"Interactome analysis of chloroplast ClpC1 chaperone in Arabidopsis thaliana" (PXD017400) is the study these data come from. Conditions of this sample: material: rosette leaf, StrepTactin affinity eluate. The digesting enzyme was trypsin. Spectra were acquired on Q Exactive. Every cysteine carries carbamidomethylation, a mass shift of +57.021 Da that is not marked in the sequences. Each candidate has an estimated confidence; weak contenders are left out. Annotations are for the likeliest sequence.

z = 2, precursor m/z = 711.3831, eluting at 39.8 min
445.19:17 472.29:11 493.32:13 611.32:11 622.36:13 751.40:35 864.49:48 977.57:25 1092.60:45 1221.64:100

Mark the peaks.
| m/z | ion |
|---|---|
| 445.19 | b4+ |
| 611.32 | y10++ |
| 622.36 | y5+ |
| 751.40 | y6+ |
| 864.49 | y7+ |
| 977.57 | y8+ |
| 1092.60 | y9+ |
| 1221.64 | y10+ |

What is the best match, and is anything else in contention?
#1 SIEDLLEEFKAK: 99%

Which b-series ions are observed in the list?
b4.

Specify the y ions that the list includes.
y5, y6, y7, y8, y9 and y10.

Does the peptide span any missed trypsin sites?
Missed cleavages: 1; C-terminal to K10.

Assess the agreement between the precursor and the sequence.
The m/z should be 711.3798 in theory, so the error is +4.7 ppm.